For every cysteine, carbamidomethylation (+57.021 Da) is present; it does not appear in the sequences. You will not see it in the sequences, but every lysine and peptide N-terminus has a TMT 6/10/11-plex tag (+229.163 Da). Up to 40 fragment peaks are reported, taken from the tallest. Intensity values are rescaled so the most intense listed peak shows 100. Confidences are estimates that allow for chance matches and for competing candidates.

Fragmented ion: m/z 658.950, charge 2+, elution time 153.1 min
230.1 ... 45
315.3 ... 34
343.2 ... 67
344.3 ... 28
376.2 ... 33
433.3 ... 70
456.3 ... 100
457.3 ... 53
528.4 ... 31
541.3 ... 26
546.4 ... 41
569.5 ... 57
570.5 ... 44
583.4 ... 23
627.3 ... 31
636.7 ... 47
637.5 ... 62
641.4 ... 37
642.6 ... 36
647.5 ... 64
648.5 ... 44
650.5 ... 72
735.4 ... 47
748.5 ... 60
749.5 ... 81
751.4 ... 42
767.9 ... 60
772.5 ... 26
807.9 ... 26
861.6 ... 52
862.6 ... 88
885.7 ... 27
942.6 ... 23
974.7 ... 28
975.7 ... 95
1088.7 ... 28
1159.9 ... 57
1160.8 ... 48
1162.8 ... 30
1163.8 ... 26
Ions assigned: 315.3 (a1), 343.2 (b1), 376.2 (y1), 433.3 (y2), 456.3 (b2), 528.4 (y3-H2O), 546.4 (y3), 569.5 (b3), 647.5 (y4), 748.5 (y5), 861.6 (y6), 974.7 (y7)
Possible identities:
  LILTTLGK [99%]
Modified residues: only the fixed ones
Intensity explained: 34%
Bonds covered: 7 of 7
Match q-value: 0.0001
From protein: Protein lin-54 homolog (LIN54, Q6MZP7)
Protein positions: 140-147
Taxon: Homo sapiens
Precursor neutral mass: 1315.885 Da
Residues whose order the peaks leave open: none

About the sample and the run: Taxonomy: Homo sapiens. Conditions of this sample: run type: fraction series; strain: Jurkat; material: cells; health: T-cell acute lymphoblastic leukemia cell line; time: 4 hours; tmt channels: vehicle (DMSO) x3, ALV1 1 µM, ALV2 1 µM; fraction: 8. Protein cleavage by trypsin. Peptides were fragmented with CID and the spectra were recorded on Orbitrap Fusion Lumos. Fragments were measured at unit resolution, so match them within 0.5 m/z.